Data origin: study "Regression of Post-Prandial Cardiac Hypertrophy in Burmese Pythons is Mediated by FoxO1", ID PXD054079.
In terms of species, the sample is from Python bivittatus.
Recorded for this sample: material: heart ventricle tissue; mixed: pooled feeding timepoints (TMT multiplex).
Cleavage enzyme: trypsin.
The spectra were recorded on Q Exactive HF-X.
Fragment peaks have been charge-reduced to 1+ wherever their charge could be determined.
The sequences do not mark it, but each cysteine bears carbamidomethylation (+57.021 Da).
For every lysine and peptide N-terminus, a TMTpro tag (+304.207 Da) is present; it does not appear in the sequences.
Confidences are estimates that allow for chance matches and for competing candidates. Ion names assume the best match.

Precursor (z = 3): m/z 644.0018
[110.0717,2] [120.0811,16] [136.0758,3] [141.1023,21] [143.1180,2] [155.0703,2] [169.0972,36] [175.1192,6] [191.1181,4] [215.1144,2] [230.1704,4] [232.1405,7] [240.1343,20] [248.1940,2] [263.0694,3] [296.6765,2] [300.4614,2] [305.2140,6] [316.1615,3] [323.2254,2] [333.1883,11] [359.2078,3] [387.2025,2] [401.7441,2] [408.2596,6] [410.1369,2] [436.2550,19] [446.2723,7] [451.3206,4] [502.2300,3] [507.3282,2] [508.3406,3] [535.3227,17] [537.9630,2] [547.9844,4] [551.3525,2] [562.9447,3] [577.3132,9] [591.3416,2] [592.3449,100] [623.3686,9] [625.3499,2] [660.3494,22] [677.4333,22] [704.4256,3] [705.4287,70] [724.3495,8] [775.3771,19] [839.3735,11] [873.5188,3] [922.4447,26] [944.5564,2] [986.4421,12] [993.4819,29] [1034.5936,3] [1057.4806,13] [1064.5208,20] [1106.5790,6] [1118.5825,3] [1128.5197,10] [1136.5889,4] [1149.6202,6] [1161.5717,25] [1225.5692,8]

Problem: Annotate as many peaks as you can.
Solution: y1 +R (175.1192) | y2 +G (232.1405) | y3 +T (333.1883) | y4 +L (446.2723) | y5 +M (577.3132) | y6 +M[+15.9949] (724.3495) | y7 +D (839.3735) | y8 +F (986.4421) | y9 +A (1057.4806) | y10 +A (1128.5197) | y11 +P (1225.5692) | b1 +M (436.2550) | b2 +V (535.3227) | b3 +G (592.3449) | b4 +I (705.4287) | b6 +PA (873.5188) | b7 +A (944.5564) | y2-17 (215.1144) | y3-17 (316.1615) | y6-64 (660.3494) | y7-64 (775.3771) | y8-64 (922.4447) | y9-64 (993.4819) | y10-64 (1064.5208) | y11-64 (1161.5717) | a1 (408.2596) | a2 (507.3282) | a4 (677.4333) | internal PA-28 (141.1023) | internal PA (169.0972) | internal PAA (240.1343) | internal DM[+15.9949] (263.0694) | internal PAAF (387.2025) | internal FDM[+15.9949] (410.1369) | internal PAAFD (502.2300) | imm(F) (120.0811) | intact tag (305.2140)

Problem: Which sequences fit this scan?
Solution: MVGIPAAFDM[+15.9949]MLTGR [high, 95%]

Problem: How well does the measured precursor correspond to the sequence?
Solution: With a calculated m/z of 644.0022, the error comes to -0.6 ppm.

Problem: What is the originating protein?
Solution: Trifunctional enzyme subunit alpha, mitochondrial (HADHA, A0A9F2NGY9), residues 197 to 211.

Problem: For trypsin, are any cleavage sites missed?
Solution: None.